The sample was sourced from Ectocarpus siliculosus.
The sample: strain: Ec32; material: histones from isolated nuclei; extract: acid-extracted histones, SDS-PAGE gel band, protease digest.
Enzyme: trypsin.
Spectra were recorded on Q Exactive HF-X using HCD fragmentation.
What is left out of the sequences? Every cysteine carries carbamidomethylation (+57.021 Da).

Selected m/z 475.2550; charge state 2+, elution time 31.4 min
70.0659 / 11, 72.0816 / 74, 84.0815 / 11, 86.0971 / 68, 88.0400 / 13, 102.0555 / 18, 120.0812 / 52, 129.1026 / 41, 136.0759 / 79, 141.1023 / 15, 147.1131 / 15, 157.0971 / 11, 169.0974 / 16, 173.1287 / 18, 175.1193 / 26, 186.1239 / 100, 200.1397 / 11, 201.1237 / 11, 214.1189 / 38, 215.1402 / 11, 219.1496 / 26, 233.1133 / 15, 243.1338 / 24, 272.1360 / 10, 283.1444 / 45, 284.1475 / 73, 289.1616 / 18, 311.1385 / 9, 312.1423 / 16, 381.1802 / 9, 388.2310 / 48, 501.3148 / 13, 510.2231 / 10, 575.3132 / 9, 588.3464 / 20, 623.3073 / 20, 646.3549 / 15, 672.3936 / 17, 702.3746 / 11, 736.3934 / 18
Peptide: NVILEM(ox)SK - almost certain, 99%
Modifications: oxidation on M6 | Error: +0.5 ppm | Cleavages seen: 5 of 7 | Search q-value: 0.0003 | Protein: Eukaryotic translation initiation factor 3 subunit M (Esi_0073_0140, D7G6E6) | Position in protein: 60-67 | Measured neutral mass: 948.495 Da
Labelled peaks: 147.1131 = y1 +K, 381.1802 = y3 +M(ox)S, 510.2231 = y4 +E, 623.3073 = y5 +L, 736.3934 = y6 +I, 214.1189 = b2 +NV, 129.1026 = y1-H2O, 672.3936 = y6-CH4SO, 186.1239 = a2, 72.0816 = Imm-V, 84.0815 = Imm-K-NH3, 86.0971 = Imm-L/I, 102.0555 = Imm-E